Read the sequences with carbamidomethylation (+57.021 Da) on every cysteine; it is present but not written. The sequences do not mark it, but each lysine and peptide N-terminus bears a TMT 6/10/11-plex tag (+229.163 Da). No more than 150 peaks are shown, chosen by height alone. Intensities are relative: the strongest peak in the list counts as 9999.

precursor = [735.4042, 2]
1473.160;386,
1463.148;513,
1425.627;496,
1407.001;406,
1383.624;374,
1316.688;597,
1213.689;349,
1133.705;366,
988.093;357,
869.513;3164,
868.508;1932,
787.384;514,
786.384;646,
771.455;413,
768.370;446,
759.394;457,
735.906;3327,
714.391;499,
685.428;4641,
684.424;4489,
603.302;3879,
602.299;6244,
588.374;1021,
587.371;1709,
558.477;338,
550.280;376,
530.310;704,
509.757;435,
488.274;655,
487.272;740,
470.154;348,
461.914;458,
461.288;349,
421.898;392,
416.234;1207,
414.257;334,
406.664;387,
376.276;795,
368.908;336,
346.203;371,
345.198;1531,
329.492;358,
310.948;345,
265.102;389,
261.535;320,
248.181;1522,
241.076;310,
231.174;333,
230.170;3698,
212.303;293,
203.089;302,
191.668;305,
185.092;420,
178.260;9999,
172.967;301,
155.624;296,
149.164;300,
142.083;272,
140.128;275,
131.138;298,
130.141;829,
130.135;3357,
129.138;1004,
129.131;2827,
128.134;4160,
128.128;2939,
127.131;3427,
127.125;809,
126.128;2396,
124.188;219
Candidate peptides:
- DAADPSPPNK (0.99)
Monoisotopic mass: 1468.7928 Da
Precursor error: +0.7 ppm
Intensity explained: 58%
Bonds covered: 8 of 9
Neutral mass: 1468.794 Da
Labelled peaks: [(602.299, "b4"), (684.424, "y4"), (128.134, "reporter"), (603.302, "b4 isotope"), (230.170, "intact tag"), (127.131, "reporter"), (130.135, "reporter"), (128.128, "reporter"), (129.131, "reporter"), (126.128, "reporter"), (868.508, "y6"), (587.371, "y3"), (345.198, "b1"), (416.234, "b2"), (588.374, "y3 isotope"), (129.138, "reporter"), (130.141, "reporter"), (127.125, "reporter"), (376.276, "y1"), (487.272, "b3"), (786.384, "b6"), (787.384, "b6 isotope"), (768.370, "b6-18"), (771.455, "y5"), (346.203, "b1 isotope"), (231.174, "intact tag isotope"), (131.138, "reporter")]

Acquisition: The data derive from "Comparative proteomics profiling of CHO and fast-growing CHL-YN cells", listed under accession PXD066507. The sample under study is from Cricetulus griseus. Sample conditions: tmt channels: CHO-K1-IgG cells, CHL-YN-IgG cells, lung tissue (triplicates); fraction: 23. Peptides were produced with trypsin as the protease. The peptide ions were fragmented by HCD; the mass spectrometer was Orbitrap Fusion Lumos.